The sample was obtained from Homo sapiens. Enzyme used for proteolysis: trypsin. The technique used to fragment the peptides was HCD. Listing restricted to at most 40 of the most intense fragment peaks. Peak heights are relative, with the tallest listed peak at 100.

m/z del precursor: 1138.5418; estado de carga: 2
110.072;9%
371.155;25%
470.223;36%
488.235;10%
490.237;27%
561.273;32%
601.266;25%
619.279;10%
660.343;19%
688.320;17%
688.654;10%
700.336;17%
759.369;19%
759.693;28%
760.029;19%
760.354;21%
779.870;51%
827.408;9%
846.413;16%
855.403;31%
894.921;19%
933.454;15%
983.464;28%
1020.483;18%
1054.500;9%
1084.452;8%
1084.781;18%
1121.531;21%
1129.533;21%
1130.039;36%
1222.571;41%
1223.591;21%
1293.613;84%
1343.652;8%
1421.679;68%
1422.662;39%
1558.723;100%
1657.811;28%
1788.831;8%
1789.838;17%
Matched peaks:
490.237 → y5
561.273 → y6
660.343 → y7
846.413 → y8
933.454 → y9
1020.483 → y10
1121.531 → y11
1222.571 → y12
1293.613 → y13
1421.679 → y14
1558.723 → y15
779.870 → y15^2
1657.811 → y16
1788.831 → y17
894.921 → y17^2
488.235 → b5
619.279 → b6
855.403 → b8
983.464 → b9
1054.500 → b10
371.155 → b4-H2O
470.223 → b5-H2O
601.266 → b6-H2O
700.336 → b7-H2O
827.408 → a8
1129.533 → precursor-H2O^2
1130.039 → precursor-NH3^2
110.072 → imm(H)
1789.838 → y17 M+1
Best hit: ASETVMVHQATTSSWVAGSGNR
Confidence: confident
Chemical formula: C94H150N30O34S
Theoretical neutral mass: 2275.0651 Da
Mass error: +1.7 ppm
Bond coverage: 13 of 21
Protein match: Sushi domain-containing protein 6 (SUSD6, Q92537)
Organism: Homo sapiens
Order taken from the database: A1-V5, G18-R22